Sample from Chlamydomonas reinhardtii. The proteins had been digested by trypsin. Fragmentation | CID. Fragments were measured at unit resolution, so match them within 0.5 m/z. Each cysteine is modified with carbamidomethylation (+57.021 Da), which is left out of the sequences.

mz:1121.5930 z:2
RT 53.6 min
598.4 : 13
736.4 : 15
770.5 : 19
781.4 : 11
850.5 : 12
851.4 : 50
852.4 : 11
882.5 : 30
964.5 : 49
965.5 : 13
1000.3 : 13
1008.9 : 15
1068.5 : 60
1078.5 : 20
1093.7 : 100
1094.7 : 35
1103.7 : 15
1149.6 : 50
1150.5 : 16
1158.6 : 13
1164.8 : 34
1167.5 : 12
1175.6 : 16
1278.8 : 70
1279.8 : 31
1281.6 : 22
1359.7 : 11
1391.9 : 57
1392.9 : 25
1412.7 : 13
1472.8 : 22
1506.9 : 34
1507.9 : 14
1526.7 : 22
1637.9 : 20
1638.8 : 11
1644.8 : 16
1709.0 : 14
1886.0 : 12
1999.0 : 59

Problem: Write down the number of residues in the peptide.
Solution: It has 21 residues.

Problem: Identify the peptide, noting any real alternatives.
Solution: KFEEAMDINAPLLGDVAALPK
Certainty: confident, 99%

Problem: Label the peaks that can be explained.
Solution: y6 at 598.4, b6 at 736.4, y8 at 770.5, b7 at 851.4, b7 isotope at 852.4, b8 at 964.5, b8 isotope at 965.5, b19^2+ at 1000.3, b9 at 1078.5, y11 at 1093.7, y11 isotope at 1094.7, b10 at 1149.6, b10 isotope at 1150.5, y12 at 1164.8, y13 at 1278.8, y13 isotope at 1279.8, b12 at 1359.7, y14 at 1391.9, y14 isotope at 1392.9, b13 at 1472.8, y15 at 1506.9, y15 isotope at 1507.9, y16 at 1637.9, y16 isotope at 1638.8, b15 at 1644.8, y17 at 1709.0, b18 at 1886.0, b19 at 1999.0

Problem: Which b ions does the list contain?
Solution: b6, b7, b8, b9, b10, b12, b13, b15, b18 and b19.

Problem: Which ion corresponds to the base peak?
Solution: That peak, m/z 1093.7, is y11: the last 11 residues (PLLGDVAALPK), charge 1+.

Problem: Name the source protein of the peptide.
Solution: RanBD1 domain-containing protein (CHLRE_09g394450v5, A0A2K3DD98), residues 196 to 216.

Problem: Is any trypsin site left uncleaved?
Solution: 1 missed, following K1.